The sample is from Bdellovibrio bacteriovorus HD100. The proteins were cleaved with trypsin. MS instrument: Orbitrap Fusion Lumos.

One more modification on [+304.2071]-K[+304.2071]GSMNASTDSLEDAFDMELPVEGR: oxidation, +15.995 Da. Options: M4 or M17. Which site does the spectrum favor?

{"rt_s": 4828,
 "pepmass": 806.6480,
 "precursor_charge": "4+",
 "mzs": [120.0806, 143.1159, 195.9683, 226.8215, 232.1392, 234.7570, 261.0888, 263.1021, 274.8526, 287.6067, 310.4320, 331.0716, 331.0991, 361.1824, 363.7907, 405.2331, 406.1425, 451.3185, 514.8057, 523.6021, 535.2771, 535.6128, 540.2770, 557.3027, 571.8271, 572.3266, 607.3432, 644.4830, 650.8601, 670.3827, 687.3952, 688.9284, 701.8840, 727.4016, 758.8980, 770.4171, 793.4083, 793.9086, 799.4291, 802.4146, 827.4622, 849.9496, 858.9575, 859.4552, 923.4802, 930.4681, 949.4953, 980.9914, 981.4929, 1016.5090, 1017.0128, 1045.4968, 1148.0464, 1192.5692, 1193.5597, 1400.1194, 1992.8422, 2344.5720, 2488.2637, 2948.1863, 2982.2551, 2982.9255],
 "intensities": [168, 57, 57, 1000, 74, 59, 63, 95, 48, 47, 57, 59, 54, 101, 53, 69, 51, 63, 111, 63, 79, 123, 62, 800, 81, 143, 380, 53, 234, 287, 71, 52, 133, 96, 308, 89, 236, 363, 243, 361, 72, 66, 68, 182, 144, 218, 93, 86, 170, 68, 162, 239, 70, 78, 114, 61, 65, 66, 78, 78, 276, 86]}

Putting the modification on M4 matches b6^2+ at 607.3432, b9^2+ at 758.8980 and b10^2+ at 802.4146; putting it on M17 does not. The modification is placed on M4, which gives [+304.2071]-K[+304.2071]GSM[+15.9949]NASTDSLEDAFDMELPVEGR.

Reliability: 99%
Assignments: {"232.14": "y2", "361.18": "y3", "557.30": "y5", "670.38": "y6", "799.43": "y7", "930.47": "y8", "1045.50": "y9", "1192.57": "y10", "514.81": "b4^2+", "571.83": "b5^2+", "607.34": "b6^2+", "650.86": "b7^2+", "758.90": "b9^2+", "802.41": "b10^2+", "858.96": "b11^2+", "923.48": "b12^2+", "980.99": "b13^2+", "1016.51": "b14^2+", "540.28": "y5-NH3", "793.41": "b10-H2O^2+", "793.91": "b10-NH3^2+", "849.95": "b11-H2O^2+", "261.09": "internal ME", "263.10": "internal FD", "120.08": "imm(F)", "981.49": "b13^2+ 13C", "1017.01": "b14^2+ 13C"}